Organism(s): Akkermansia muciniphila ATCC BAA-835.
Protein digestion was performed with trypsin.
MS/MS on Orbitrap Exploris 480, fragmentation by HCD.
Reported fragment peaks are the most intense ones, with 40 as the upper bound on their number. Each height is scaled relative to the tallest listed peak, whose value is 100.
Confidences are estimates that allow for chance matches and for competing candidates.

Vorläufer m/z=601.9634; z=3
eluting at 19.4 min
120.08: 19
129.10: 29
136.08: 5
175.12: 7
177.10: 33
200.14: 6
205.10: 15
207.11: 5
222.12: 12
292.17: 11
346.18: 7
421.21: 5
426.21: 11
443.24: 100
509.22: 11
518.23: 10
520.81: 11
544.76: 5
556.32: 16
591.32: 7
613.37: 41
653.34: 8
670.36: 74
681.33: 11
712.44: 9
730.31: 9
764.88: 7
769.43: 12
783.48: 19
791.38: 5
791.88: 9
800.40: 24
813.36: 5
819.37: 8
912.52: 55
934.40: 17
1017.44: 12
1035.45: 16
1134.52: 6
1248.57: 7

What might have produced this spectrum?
{"GFASRDGQDTVNLPGNR": 0.99}

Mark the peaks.
120.08 [imm F]; 175.12 [y1]; 177.10 [a2]; 205.10 [b2]; 222.12 [y4²⁺]; 346.18 [y3]; 426.21 [y4-NH3]; 443.24 [y4]; 509.22 [b10-H2O²⁺]; 518.23 [b10²⁺]; 556.32 [y5]; 653.34 [y6-NH3]; 670.36 [y6]; 681.33 [b13²⁺]; 764.88 [y14²⁺]; 769.43 [y7]; 791.38 [a8]; 791.88 [y15-NH3²⁺]; 800.40 [y15²⁺]; 819.37 [b8]; 934.40 [b9]; 1017.44 [b10-H2O]; 1035.45 [b10]; 1134.52 [b11]; 1248.57 [b12]
Likely co-fragmented peptide: YKEAVPVLER, charge 2, m/z 602.34; its peaks: 292.17 [b2]; 421.21 [b3]; 591.32 [b5]; 613.37 [y5]; 712.44 [y6]; 783.48 [y7]; 912.52 [y8]